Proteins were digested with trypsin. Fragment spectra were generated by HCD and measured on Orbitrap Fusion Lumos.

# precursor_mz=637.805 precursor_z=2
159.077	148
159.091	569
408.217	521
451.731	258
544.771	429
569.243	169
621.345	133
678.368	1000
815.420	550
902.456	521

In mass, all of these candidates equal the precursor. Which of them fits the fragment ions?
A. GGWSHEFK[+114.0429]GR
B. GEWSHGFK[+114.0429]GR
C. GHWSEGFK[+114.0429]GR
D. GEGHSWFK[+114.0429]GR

B fits best.

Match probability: 99%
Peak assignments: 159.077 = a2 | 159.091 = imm. W | 408.217 = y6(2+) | 451.731 = y7(2+) | 544.771 = y8(2+) | 621.345 = y4 | 678.368 = y5 | 815.420 = y6 | 902.456 = y7